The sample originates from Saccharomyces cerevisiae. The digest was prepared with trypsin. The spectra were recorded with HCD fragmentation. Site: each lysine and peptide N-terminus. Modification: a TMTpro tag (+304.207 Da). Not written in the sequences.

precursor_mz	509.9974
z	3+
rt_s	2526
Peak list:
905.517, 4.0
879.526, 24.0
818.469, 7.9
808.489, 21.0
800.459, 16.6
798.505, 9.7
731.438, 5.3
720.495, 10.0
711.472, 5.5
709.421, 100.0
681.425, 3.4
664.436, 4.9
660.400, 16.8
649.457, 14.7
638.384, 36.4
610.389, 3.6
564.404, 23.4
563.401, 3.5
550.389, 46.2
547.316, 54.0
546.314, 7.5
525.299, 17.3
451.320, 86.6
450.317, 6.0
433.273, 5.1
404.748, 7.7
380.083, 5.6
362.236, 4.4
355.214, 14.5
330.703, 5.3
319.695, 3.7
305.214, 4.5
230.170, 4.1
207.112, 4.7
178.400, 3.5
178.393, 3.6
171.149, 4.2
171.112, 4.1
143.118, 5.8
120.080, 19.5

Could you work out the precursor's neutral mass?
1526.970 Da, which is the difference m/z − 1.00728 multiplied by 3.

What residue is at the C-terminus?
Lysine [K].

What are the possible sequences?
GYLAVAVVK 0.99

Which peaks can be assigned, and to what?
| m/z | ion |
|---|---|
| 451.32 | y1 |
| 550.39 | y2 |
| 649.46 | y3 |
| 720.50 | y4 |
| 362.24 | b1 |
| 525.30 | b2 |
| 638.38 | b3 |
| 709.42 | b4 |
| 808.49 | b5 |
| 879.53 | b6 |
| 610.39 | a3 |
| 681.43 | a4 |
| 143.12 | internal AV-CO |
| 171.11 | internal AV |
| 305.21 | intact tag |